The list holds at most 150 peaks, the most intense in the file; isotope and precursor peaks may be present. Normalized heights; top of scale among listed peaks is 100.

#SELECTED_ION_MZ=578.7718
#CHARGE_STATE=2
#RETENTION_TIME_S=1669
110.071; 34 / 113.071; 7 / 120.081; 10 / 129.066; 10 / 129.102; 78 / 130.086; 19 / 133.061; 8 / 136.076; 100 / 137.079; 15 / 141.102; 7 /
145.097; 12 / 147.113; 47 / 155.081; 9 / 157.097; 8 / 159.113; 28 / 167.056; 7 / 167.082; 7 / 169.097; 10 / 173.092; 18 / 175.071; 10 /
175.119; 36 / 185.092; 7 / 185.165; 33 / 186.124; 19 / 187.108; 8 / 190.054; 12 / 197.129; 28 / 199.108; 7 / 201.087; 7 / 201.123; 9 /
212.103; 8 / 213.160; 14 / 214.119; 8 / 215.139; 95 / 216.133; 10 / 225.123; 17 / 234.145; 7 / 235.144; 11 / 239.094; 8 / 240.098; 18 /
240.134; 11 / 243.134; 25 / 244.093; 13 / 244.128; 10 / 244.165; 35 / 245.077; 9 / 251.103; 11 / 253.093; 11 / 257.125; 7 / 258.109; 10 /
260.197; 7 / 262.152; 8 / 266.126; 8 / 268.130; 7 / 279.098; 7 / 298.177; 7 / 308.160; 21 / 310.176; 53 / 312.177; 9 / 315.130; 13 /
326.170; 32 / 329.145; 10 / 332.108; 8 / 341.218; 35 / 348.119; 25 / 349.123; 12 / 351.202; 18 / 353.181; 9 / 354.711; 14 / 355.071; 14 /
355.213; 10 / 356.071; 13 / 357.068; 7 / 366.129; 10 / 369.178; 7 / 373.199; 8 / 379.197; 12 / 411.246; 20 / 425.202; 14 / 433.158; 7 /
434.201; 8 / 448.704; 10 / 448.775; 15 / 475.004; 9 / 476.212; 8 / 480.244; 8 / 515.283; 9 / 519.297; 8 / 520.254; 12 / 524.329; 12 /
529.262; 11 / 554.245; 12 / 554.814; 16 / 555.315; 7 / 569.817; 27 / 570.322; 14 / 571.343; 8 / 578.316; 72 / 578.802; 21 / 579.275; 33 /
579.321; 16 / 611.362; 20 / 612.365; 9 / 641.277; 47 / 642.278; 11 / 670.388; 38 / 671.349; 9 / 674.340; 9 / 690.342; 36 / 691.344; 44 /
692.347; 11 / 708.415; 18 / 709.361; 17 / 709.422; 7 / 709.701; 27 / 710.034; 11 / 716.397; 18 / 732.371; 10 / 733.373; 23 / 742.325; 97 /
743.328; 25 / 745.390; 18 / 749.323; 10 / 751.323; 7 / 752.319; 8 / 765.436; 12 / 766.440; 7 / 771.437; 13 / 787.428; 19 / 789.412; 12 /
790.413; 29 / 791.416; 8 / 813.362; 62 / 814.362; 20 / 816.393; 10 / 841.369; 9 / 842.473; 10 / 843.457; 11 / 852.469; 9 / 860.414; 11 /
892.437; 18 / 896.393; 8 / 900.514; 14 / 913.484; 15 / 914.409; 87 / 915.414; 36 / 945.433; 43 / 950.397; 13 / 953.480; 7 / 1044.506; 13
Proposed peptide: ELTATSEDYK
Conf.: 99%
Close rivals: none close
Mods: none; Formula: C49H77N11O21; Error: -0.4 ppm; Share of listed intensity explained: 34%; Bond coverage: 8 of 9; Protein: Biogenesis of lysosome-related organelles complex 1 subunit 2 (Bloc1s2, Q9CWG9); Protein's organism: Mus musculus; Measured neutral mass: 1155.529 Da; Termini: one end was not made by the enzyme; Order taken from the database: E1-L2
Fragment ions: 129.102: y1-H2O, 130.086: y1-NH3, 136.076: immonium Y, 137.079: immonium Y isotope, 147.113: y1, 215.139: a2, 225.123: b2-H2O, 243.134: b2, 310.176: y2, 326.170: b3-H2O, 332.108: internal-SED, 425.202: y3, 433.158: internal-TSED, 448.704: y8-H2O²⁺, 554.245: y4, 641.277: y5, 642.278: y5 isotope, 742.325: y6, 743.328: y6 isotope, 813.362: y7, 814.362: y7 isotope, 896.393: y8-H2O, 914.409: y8, 915.414: y8 isotope

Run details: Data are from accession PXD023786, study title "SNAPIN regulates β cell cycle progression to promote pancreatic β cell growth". Source species: Mus musculus. Anti-Flag immunoprecipitation eluates from Min6 cells were reduced with DTT, alkylated with iodoacetamide, digested with trypsin on 10 kDa filters (FASP), desalted on StageTips, and analysed by shotgun LC-MS/MS on an Orbitrap Fusion Lumos. Sample details: strain: Min6; material: pancreatic beta cell line cells; treatment: anti-Flag pull-down; extract: Flag immunoprecipitation eluate. The proteins were cleaved with trypsin. Run on Orbitrap Fusion Lumos, fragmented with HCD.